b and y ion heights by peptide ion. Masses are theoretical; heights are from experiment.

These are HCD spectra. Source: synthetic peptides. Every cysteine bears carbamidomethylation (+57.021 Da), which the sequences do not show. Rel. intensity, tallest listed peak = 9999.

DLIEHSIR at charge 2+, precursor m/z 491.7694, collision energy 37
175.1190 (I=2839) = y1
229.1183 (I=4480) = b2
256.6506 (I=2768) = y4++
288.2030 (I=745) = y2
321.1719 (I=859) = y5++
342.2024 (I=509) = b3
348.1716 (I=49) = b6++
375.2350 (I=3523) = y3
377.7140 (I=1567) = y6++
434.2560 (I=587) = y7++
471.2449 (I=48) = b4
512.2939 (I=7963) = y4
608.3038 (I=139) = b5
641.3365 (I=9999) = y5
695.3359 (I=80) = b6
754.4206 (I=5595) = y6
867.5047 (I=56) = y7

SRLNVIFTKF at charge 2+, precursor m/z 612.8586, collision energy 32
166.0863 (I=2697) = y1
244.1404 (I=410) = b2
285.6715 (I=272) = b5++
294.1812 (I=5361) = y2
342.2136 (I=382) = b6++
395.2289 (I=1348) = y3
466.2716 (I=322) = b8++
471.2674 (I=780) = b4
570.3358 (I=5317) = b5
683.4199 (I=8388) = b6
830.4883 (I=9999) = b7
931.5359 (I=8271) = b8
1059.6310 (I=939) = b9

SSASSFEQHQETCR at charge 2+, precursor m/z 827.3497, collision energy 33
175.1190 (I=5053) = y1
436.1973 (I=4270) = y3
565.2399 (I=4253) = y4
617.7671 (I=3447) = y9++
661.2831 (I=2961) = y10++
693.2985 (I=9330) = y5
696.2835 (I=3127) = b7
704.7991 (I=7289) = y11++
740.3177 (I=8593) = y12++
830.3574 (I=9999) = y6
958.4160 (I=5600) = y7
961.4010 (I=3899) = b9
1087.4585 (I=7006) = y8
1234.5270 (I=3437) = y9
1321.5590 (I=3850) = y10
1408.5909 (I=2573) = y11

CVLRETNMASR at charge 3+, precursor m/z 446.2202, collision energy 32
175.1190 (I=3352) = y1
260.1064 (I=707) = b2
262.1510 (I=1542) = y2
265.1494 (I=209) = b4++
329.6707 (I=325) = b5++
333.1881 (I=2893) = y3
373.1904 (I=238) = b3
380.1945 (I=244) = b6++
464.2286 (I=1761) = y4
482.7351 (I=1077) = y8++
529.2915 (I=228) = b4
539.2771 (I=9999) = y9++
578.2715 (I=1329) = y5
588.8113 (I=2888) = y10++
658.3341 (I=316) = b5
679.3192 (I=585) = y6
759.3818 (I=460) = b6
808.3618 (I=476) = y7
873.4247 (I=831) = b7

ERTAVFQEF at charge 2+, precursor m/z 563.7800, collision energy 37
166.0863 (I=7104) = y1
279.1557 (I=85) = b5++
286.1510 (I=676) = b2
295.1288 (I=242) = y2
352.6899 (I=117) = b6++
387.1987 (I=253) = b3
458.2358 (I=2403) = b4
481.2405 (I=109) = b8++
557.3042 (I=9999) = b5
669.3243 (I=83) = y5
704.3726 (I=6000) = b6
832.4312 (I=4165) = b7
961.4738 (I=1451) = b8

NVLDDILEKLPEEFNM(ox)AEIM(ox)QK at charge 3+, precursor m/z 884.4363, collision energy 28
147.1128 (I=413) = y1
214.1186 (I=9999) = b2
275.1714 (I=1037) = y2
327.2027 (I=4099) = b3
422.2068 (I=2778) = y3
441.7066 (I=229) = y7++
442.2296 (I=1101) = b4
498.7281 (I=654) = y8++
520.7848 (I=218) = b9++
535.2908 (I=1656) = y4
557.2566 (I=2075) = b5
572.2623 (I=774) = y9++
664.3334 (I=1797) = y5
670.3406 (I=2164) = b6
735.3705 (I=2890) = y6
749.8312 (I=4985) = y12++
754.8958 (I=261) = b13++
783.4247 (I=963) = b7
806.3733 (I=868) = y13++
870.4208 (I=1522) = y14++
882.4059 (I=1424) = y7
885.4514 (I=1711) = b15++
912.4673 (I=886) = b8
934.9421 (I=2322) = y15++
958.9691 (I=487) = b16++
991.4841 (I=3051) = y16++
996.4489 (I=2110) = y8
1040.5623 (I=870) = b9
1048.0261 (I=1351) = y17++
1105.5396 (I=1421) = y18++
1143.5173 (I=973) = y9
1153.6464 (I=3674) = b10
1163.0531 (I=4106) = y19++
1219.5951 (I=6533) = y20++
1272.5599 (I=643) = y10
1379.7417 (I=291) = b12
1401.6025 (I=277) = y11
1498.6553 (I=3125) = y12
1508.7843 (I=497) = b13
1611.7393 (I=433) = y13

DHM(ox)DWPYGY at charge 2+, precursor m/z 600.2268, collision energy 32
182.0812 (I=8632) = y1
239.1026 (I=7221) = y2
253.0931 (I=2376) = b2
351.1210 (I=1286) = b5++
399.6474 (I=767) = b6++
400.1285 (I=1636) = b3
402.1660 (I=1046) = y3
499.2187 (I=2337) = y4
509.6898 (I=90) = b8++
515.1555 (I=5893) = b4
701.2348 (I=9999) = b5
798.2875 (I=1002) = b6
961.3509 (I=912) = b7
1018.3723 (I=546) = b8

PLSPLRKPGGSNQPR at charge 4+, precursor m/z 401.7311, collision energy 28
175.1190 (I=1642) = y1
211.1441 (I=1551) = b2
272.1717 (I=6435) = y2
298.1761 (I=1142) = b3
400.2303 (I=1852) = y3
402.2314 (I=9999) = b12+++
436.2495 (I=4235) = y12+++
465.2601 (I=5356) = y13+++
502.9548 (I=3352) = y14+++
514.2732 (I=1103) = y4
653.8705 (I=2337) = y12++
697.3866 (I=1056) = y13++

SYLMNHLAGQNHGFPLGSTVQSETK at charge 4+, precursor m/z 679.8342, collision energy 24
147.1128 (I=965) = y1
248.1605 (I=876) = y2
251.1026 (I=2561) = b2
346.1847 (I=1608) = y6++
364.1867 (I=895) = b3
440.2245 (I=960) = y8++
464.2351 (I=2595) = y4
524.2455 (I=1265) = b14+++
556.5964 (I=799) = b15+++
573.8037 (I=954) = y11++
592.2937 (I=8754) = y5
594.2911 (I=852) = b16+++
691.3621 (I=4907) = y6
785.8646 (I=9999) = b14++
792.4098 (I=1355) = y7
822.7446 (I=2187) = y23+++
890.9330 (I=3166) = b16++
919.4438 (I=3796) = b17++
936.4633 (I=3415) = y9
962.9598 (I=1954) = b18++
1013.4836 (I=2546) = b19++
1049.5474 (I=702) = y10

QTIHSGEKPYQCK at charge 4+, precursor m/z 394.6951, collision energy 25
147.1128 (I=1219) = y1
307.1435 (I=2242) = y2
348.1627 (I=3996) = y5++
411.8609 (I=9999) = y10+++
449.5556 (I=7314) = y11+++
477.2225 (I=1996) = b12+++
483.2381 (I=2301) = y12+++
505.2422 (I=2868) = y8++
548.7582 (I=7206) = y9++
598.2654 (I=1367) = y4
617.2877 (I=2420) = y10++
695.3181 (I=3506) = y5

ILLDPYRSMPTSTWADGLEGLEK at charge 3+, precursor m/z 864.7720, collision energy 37
147.1128 (I=2092) = y1
227.1754 (I=9999) = b2
276.1554 (I=2773) = y2
340.2595 (I=470) = b3
389.2395 (I=1163) = y3
446.2609 (I=6694) = y4
455.2864 (I=859) = b4
575.3035 (I=3147) = y5
688.3876 (I=551) = y6
745.4091 (I=4987) = y7
860.4360 (I=3884) = y8
931.4731 (I=4809) = y9
958.5356 (I=1154) = b8
1069.5148 (I=1833) = y19++
1089.5762 (I=2164) = b9
1117.5524 (I=1521) = y10
1218.6001 (I=629) = y11
1475.7562 (I=799) = b13
1503.7325 (I=608) = y14

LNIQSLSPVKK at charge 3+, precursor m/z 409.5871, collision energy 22
147.1128 (I=448) = y1
228.1343 (I=4289) = b2
236.1681 (I=1367) = y4++
275.2078 (I=469) = y2
279.6841 (I=1415) = y5++
336.2262 (I=218) = y6++
341.2183 (I=770) = b3
374.2762 (I=193) = y3
379.7422 (I=1691) = y7++
443.7715 (I=2304) = y8++
469.2769 (I=341) = b4
471.3289 (I=4382) = y4
500.3135 (I=8564) = y9++
556.3090 (I=1402) = b5
557.3350 (I=9999) = y10++
558.3610 (I=4365) = y5
669.3930 (I=346) = b6
671.4450 (I=455) = y6
756.4250 (I=72) = b7
758.4771 (I=2325) = y7
886.5356 (I=813) = y8